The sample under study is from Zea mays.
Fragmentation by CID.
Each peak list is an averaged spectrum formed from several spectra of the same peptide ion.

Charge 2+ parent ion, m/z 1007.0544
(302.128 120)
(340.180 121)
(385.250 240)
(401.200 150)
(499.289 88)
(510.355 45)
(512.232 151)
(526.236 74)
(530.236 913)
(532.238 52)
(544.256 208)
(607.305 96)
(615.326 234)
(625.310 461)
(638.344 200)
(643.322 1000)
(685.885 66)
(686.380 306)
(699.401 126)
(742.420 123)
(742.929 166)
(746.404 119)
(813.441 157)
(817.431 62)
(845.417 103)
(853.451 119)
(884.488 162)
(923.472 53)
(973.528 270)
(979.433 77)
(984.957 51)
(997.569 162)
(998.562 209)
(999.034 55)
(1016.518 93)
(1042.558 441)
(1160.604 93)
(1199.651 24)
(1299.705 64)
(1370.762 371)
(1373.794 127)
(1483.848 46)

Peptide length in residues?
18 amino acid residues.

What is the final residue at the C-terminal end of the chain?
R (arginine).

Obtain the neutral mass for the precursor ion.
Mass (neutral) 2012.094 Da, computed as (m/z − 1.00728) × 2.

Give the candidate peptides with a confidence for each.
EVTAELPIYLANSLNPLR
Est. probability: 99%

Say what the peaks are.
[(643.322, "b6"), (530.236, "b5"), (625.310, "b6-H2O"), (1370.762, "y12"), (385.250, "y3"), (615.326, "a6"), (742.929, "y13^2+ M+1"), (884.488, "y8"), (997.569, "y9"), (813.441, "y7"), (512.232, "b5-H2O"), (401.200, "b4"), (699.401, "y6"), (742.420, "y13^2+"), (340.180, "int(ELP)"), (302.128, "int(TAE)"), (853.451, "b8"), (1016.518, "b9"), (1160.604, "y10"), (499.289, "y4"), (685.885, "y12^2+"), (1483.848, "y13")]

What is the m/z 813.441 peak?
That's y7 at m/z 813.441, in other words the last 7 residues (NSLNPLR), charge 1+.

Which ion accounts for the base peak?
The peak at m/z 643.322 is assigned to b6, which represents the first 6 residues (EVTAEL), charge 1+.